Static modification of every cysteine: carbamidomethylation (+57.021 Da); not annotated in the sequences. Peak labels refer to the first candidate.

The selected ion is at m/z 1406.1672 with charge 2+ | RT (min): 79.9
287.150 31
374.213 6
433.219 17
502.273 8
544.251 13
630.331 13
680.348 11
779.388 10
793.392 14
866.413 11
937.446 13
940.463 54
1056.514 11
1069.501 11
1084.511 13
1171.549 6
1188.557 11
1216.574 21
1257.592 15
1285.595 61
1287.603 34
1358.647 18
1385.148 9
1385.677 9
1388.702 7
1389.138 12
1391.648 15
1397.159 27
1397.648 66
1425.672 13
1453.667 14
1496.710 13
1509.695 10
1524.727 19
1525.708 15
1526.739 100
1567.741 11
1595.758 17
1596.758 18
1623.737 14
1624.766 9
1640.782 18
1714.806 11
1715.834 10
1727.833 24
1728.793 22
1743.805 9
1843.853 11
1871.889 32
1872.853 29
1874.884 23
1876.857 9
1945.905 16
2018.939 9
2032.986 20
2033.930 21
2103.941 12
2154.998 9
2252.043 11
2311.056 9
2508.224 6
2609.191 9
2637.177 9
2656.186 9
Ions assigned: y3 +QAR at 374.213; y4 +Q at 502.273; y5 +Q at 630.331; y6 +Y at 793.392; y7 +F at 940.463; y8 +E at 1069.501; y9 +F at 1216.574; y10 +A at 1287.603; y11 +A at 1358.647; y13 +PA at 1526.739; y14 +N at 1640.782; y15 +S at 1727.833; y16 +F at 1874.884; y17 +A at 1945.905; b3 +FRE at 433.219; b6 +QFA at 779.388; b7 +S at 866.413; b8 +A at 937.446; b9 +F at 1084.511; b10 +S at 1171.549; b11 +N at 1285.595; b13 +PA at 1453.667; b14 +A at 1524.727; b15 +A at 1595.758; b17 +FE at 1871.889; b18 +F at 2018.939; b23 at 2637.177; y13-NH3 at 1509.695; y14-NH3 at 1623.737; b2-NH3 at 287.150; b4-NH3 at 544.251; a11 at 1257.592; p-H2O²⁺ at 1397.159; p-NH3²⁺ at 1397.648; b15 iso1 at 1596.758
Call: FREQFASAFSNPAAAFEFYQQQAR (confidence 99%)
Modified residues: none
Formula: C129H179N35O37
Calculated monoisotopic mass: 2810.3201 Da
Bonds covered: 17 of 23
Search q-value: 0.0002
Observed mass: 2810.320 Da

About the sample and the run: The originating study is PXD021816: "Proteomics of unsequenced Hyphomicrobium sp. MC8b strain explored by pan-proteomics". The sample was taken from Hyphomicrobium sp. MC8b. The sample: strain: MC8b; material: cells; medium: mineral minimal medium; time: exponential phase; genome: PRJEB40967. Protease: trypsin. MS/MS acquired on Q Exactive HF.